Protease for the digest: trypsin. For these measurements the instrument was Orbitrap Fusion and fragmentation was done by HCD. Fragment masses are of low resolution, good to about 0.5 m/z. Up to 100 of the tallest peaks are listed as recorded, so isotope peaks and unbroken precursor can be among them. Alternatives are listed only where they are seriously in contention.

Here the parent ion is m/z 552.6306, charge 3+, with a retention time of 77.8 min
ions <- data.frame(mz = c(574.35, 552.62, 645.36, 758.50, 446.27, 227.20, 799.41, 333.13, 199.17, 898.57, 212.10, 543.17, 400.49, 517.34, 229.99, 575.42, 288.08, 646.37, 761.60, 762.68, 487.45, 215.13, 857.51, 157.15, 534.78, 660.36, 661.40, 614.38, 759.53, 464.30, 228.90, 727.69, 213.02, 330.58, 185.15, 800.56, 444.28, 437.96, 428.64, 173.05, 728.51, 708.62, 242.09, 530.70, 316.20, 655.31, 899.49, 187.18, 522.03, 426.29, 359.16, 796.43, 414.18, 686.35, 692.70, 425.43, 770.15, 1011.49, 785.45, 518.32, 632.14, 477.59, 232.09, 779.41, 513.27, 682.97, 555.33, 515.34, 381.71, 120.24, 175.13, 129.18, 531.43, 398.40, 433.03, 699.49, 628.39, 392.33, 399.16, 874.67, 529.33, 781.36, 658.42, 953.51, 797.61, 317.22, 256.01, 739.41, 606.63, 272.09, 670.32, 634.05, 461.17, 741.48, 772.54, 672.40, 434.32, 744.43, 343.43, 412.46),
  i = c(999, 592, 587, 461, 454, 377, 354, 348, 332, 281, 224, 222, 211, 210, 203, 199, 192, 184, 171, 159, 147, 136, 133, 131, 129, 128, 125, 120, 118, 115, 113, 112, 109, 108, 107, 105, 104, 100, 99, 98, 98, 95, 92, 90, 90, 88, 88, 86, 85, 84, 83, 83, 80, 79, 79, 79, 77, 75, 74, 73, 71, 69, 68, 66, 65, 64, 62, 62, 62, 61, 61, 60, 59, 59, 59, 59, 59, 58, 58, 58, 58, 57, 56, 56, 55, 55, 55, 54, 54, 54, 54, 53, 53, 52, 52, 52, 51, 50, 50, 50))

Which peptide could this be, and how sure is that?
LLEPDC[Carbamidomethyl]AVLAGAITGR (99%)

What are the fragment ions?
y1 +R: 175.13
y2 +G: 232.09
y3 +T: 333.13
y4 +I: 446.27
y5 +A: 517.34
y6 +G: 574.35
y7 +A: 645.36
y8 +L: 758.50
y9 +V: 857.51
b2 +LL: 227.20
b7: 799.41
b8 +V: 898.57
b9 +L: 1011.49
y1-H2O: 157.15
y2-NH3: 215.13
y3-NH3: 316.20
y7-NH3: 628.39
b7-H2O: 781.36
a2: 199.17
y5 M+1: 518.32
y6 M+1: 575.42
y7 M+1: 646.37
y8 M+1: 759.53
b7 M+1: 800.56
b8 M+1: 899.49